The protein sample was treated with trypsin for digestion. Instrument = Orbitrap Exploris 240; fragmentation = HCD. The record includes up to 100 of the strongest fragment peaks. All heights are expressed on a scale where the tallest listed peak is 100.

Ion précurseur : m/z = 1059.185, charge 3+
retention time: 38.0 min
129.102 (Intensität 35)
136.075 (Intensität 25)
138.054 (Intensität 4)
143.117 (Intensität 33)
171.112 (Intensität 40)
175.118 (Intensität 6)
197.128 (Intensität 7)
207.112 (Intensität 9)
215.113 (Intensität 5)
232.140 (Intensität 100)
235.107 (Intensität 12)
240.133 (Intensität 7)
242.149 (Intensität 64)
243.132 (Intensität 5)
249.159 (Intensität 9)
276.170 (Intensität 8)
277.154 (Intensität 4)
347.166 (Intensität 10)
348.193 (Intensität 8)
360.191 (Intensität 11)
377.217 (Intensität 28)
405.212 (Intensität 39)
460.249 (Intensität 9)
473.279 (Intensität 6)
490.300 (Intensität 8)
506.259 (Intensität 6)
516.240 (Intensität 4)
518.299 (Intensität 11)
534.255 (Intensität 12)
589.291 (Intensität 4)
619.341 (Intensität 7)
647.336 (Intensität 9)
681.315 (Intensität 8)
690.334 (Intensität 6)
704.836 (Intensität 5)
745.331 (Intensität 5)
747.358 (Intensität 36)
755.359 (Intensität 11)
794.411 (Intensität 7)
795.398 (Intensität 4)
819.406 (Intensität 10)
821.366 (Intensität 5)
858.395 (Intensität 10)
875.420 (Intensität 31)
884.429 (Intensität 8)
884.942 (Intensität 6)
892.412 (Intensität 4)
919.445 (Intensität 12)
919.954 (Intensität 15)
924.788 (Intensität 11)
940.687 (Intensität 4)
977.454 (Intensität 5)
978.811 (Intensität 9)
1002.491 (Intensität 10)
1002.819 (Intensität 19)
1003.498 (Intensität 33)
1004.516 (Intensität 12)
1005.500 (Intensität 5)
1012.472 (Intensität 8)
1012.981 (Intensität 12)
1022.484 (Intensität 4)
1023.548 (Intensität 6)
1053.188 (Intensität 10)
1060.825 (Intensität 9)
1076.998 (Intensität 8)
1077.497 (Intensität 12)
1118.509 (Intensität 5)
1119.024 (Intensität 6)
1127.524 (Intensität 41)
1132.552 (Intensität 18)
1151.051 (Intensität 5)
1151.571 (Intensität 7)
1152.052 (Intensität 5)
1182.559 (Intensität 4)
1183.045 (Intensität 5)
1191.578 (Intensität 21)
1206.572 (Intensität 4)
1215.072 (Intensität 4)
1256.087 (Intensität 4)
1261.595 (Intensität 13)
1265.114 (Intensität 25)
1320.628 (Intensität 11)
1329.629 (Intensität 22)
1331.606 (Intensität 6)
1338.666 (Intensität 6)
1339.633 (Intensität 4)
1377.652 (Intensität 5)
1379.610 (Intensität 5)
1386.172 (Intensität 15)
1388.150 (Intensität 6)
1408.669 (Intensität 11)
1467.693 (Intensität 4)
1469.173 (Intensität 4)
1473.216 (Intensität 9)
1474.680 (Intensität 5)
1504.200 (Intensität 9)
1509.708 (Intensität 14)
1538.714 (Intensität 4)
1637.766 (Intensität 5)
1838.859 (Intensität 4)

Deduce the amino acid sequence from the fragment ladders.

The precursor ion (m/z 1059.185, charge 3+) has a neutral mass of 3174.533 Da.

Reading from the C-terminal end, the y series starts at water plus a proton (19.018):
y1 175.118: +156.100 = R
y2 232.140: +57.022 = G
y3 347.166: +115.026 = D
y4 460.249: +113.083 = L/I
y5 589.291: +129.042 = E
y6 690.334: +101.043 = T
y7 747.358: +57.024 = G
y8 875.420: +128.062 = Q
y9 1003.498: +128.078 = K
y10 1132.552: +129.054 = E
y11 1261.595: +129.043 = E
y12 1408.669: +147.074 = F
y13 1509.708: +101.039 = T
Last y -> MH+ (whole peptide): 1665.83 = an unassigned stretch

b ladder from the N-terminus, baseline proton = 1.007:
b2 171.112: +170.105 = a gap consistent with A + V, or G + L/I
b3 242.149: +71.037 = A
b4 405.212: +163.063 = Y
b5 518.299: +113.087 = L/I
b6 647.336: +129.037 = E
b7 794.411: +147.075 = F
b9 1023.548: +229.137 = a gap consistent with K + T
b(n) 1338.666: +315.118 = a gap consistent with E + W

Between the cleavages of b 1338.666 and y 1509.708, by the precursor mass: 328.17 = an unassigned stretch

What the steps support is [170.105 Da]AYLEF[229.137 Da][315.118 Da][328.17 Da]TFEEKQGTELDGR; they leave the rest open. L = Leu or Ile.

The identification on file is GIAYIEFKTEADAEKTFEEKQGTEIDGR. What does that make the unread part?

- GI: calculated 170.106, observed 170.105
- KT: calculated 229.143, observed 229.137
- EAD: calculated 315.107, observed 315.118
- AEK: calculated 328.175, observed 328.17
Total: 3174.536 Da calculated, 3174.533 Da from the precursor.

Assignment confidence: secure
Matched peaks: 136.075 is imm(Y), 143.117 is a2, 171.112 is b2, 175.118 is y1, 207.112 is internal AY-CO, 215.113 is y2-NH3, 232.140 is y2, 235.107 is internal AY, 242.149 is b3, 243.132 is internal IE, 249.159 is internal YI-CO, 276.170 is internal FK, 277.154 is internal YI, 347.166 is y3, 348.193 is internal IAY, 377.217 is a4, 405.212 is b4, 460.249 is y4, 490.300 is a5, 506.259 is internal EFKT, 518.299 is b5, 534.255 is internal FEEK, 589.291 is y5, 619.341 is a6, 647.336 is b6, 690.334 is y6, 704.836 is y12 2+, 747.358 is y7, 755.359 is y13 2+, 794.411 is b7, 819.406 is y14 2+, 858.395 is y8-NH3, 875.420 is y8, 884.429 is b16 2+, 919.445 is y16 2+, 919.954 is y16 2+ iso1, 1003.498 is y9, 1012.472 is y18 2+, 1012.981 is y18 2+ iso1, 1022.484 is b18 2+, 1023.548 is b9, 1053.188 is precursor-H2O 3+, 1076.998 is y19 2+, 1077.497 is y19 2+ iso1, 1118.509 is y20-H2O 2+, 1119.024 is y20-NH3 2+, 1127.524 is y20 2+, 1132.552 is y10, 1151.051 is b20 2+, 1182.559 is y21-H2O 2+, 1183.045 is y21-NH3 2+, 1191.578 is y21 2+, 1206.572 is b21-NH3 2+, 1256.087 is y22-H2O 2+, 1261.595 is y11, 1265.114 is y22 2+, 1320.628 is b12-H2O, 1329.629 is y23 2+, 1338.666 is b12, 1377.652 is y24-NH3 2+, 1386.172 is y24 2+, 1408.669 is y12, 1467.693 is y25 2+, 1509.708 is y13, 1538.714 is b14